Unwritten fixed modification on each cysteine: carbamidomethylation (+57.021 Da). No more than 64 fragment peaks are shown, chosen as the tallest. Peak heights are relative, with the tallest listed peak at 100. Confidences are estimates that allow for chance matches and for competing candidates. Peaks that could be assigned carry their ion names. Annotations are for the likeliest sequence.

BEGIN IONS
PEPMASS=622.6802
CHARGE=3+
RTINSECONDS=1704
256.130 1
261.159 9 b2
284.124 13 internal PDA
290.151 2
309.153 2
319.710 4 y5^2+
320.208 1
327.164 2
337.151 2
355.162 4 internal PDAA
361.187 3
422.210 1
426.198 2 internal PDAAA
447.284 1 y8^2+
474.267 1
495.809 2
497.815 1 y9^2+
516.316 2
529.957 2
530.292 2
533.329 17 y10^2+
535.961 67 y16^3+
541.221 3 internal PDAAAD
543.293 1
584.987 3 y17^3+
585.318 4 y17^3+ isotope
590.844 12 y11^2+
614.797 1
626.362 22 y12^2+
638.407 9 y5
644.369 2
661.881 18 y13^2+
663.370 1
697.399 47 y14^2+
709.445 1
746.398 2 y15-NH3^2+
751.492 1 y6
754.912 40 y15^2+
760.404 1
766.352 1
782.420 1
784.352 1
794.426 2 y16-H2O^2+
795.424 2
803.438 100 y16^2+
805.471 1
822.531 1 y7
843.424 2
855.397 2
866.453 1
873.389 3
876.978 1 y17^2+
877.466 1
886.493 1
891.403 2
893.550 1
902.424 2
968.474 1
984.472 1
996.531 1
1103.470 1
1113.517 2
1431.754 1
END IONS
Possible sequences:
#1 LFPDAAADATAALPPLRR | 0.99
Mods: none | Theoretical neutral mass: 1865.0159 Da | Precursor error: +1.5 ppm | Explained intensity: 86% | Species: Myxococcus xanthus | Stretches of unproven order: P14-R18

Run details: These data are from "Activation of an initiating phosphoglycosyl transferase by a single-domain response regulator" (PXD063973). Species sampled: Myxococcus xanthus DK 1622. Sample details: strain: DK1622 background; material: cells. Protein digestion was performed with trypsin. The instrument in this experiment was Orbitrap Exploris 480; ions were fragmented by HCD.